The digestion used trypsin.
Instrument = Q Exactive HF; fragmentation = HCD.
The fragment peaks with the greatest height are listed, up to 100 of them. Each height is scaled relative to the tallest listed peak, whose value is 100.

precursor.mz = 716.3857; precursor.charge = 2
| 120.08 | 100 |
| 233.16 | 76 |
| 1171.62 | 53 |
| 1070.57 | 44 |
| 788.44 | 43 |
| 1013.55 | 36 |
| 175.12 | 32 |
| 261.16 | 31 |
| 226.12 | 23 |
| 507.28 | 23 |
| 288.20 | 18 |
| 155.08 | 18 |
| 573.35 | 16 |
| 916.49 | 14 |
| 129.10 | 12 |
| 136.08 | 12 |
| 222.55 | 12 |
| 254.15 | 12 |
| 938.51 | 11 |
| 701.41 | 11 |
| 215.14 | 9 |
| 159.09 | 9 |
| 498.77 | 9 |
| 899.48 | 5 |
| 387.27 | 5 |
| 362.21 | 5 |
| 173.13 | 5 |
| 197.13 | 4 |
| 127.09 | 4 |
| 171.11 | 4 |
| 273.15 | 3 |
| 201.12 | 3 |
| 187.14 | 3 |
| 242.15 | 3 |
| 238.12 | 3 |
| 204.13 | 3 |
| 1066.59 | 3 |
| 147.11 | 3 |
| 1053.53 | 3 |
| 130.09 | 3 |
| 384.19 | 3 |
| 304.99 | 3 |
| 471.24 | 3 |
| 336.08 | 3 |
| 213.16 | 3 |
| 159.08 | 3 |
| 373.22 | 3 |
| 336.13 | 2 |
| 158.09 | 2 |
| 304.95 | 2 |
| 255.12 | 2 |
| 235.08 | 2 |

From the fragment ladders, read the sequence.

Precursor m/z 716.3857, charge 2+, neutral mass 1430.757 Da.

Reading from the C-terminal end, the y series starts at water plus a proton (19.018):
y1 175.12: +156.10 = R
y2 288.20: +113.08 = L/I
y3 387.27: +99.07 = V
y4 573.35: +186.08 = W
y5 701.41: +128.06 = Q
y6 788.44: +87.03 = S
y7 916.49: +128.05 = Q
y8 1013.55: +97.06 = P
y9 1070.57: +57.02 = G
y10 1171.62: +101.05 = T
Remainder from the last y ion to MH+: 260.14 = possibly F + L/I

b ladder (N-terminus first), start = proton (1.007):
b2 261.16: +260.15 = possibly F + L/I
b3 362.21: +101.05 = T

Result: <gap 260.15>TGPQSQWVLR, incomplete where a mass is shown. L stands for leucine or isoleucine, which have the same mass.

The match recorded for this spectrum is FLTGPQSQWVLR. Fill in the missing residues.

FL accounts for the 260.15 gap (calc. 260.152).
Peptide mass: 1430.767 Da (calculated).

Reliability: high
Peak annotations: {"120.08": "imm F", "127.09": "int GP-CO", "155.08": "int GP", "158.09": "y(1)-NH3+", "159.08": "int TG", "159.09": "imm W", "175.12": "y(1)+", "187.14": "int LT-CO", "197.13": "int LT-H2O", "213.16": "int VL", "215.14": "int LT", "226.12": "int PQ", "233.16": "a(2)+", "261.16": "b(2)+", "288.20": "y(2)+", "362.21": "b(3)+", "384.19": "int TGPQ", "387.27": "y(3)+", "498.77": "y(8)-NH3++", "507.28": "y(8)++", "573.35": "y(4)+", "701.41": "y(5)+", "788.44": "y(6)+", "916.49": "y(7)+", "1013.55": "y(8)+", "1070.57": "y(9)+", "1171.62": "y(10)+"}